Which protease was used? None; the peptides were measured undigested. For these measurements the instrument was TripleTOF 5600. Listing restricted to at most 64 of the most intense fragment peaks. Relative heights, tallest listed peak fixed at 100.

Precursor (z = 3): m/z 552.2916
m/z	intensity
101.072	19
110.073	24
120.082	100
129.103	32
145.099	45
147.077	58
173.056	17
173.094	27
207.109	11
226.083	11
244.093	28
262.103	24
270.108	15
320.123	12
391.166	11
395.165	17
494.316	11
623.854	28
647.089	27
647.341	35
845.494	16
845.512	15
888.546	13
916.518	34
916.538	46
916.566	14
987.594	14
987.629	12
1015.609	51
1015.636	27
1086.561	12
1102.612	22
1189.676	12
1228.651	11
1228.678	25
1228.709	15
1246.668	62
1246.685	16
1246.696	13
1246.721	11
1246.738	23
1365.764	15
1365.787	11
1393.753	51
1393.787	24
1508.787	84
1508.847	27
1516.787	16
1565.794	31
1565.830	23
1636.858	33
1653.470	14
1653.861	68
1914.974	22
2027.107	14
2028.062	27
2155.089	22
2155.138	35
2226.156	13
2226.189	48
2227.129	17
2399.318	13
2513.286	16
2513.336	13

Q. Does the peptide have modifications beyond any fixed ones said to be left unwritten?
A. None.

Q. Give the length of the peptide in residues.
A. Residues: 17.

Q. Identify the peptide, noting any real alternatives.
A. FSKLARAAAVSSGFDGA
Confidence: 0.99

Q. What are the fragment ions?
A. 120.082 imm F; 147.077 y2; 207.109 a2; 244.093 y3-H2O; 262.103 y3; 320.123 int GFD; 391.166 y4-H2O; 623.854 b13^2+; 845.494 b8; 888.546 a9; 916.538 b9; 1015.609 b10; 1189.676 b12; 1228.678 b13-H2O; 1246.685 b13; 1365.764 a14; 1393.753 b14; 1508.787 b15; 1565.794 b16

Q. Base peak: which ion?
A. The m/z 120.082 peak is imm F, meaning the immonium ion of phenylalanine.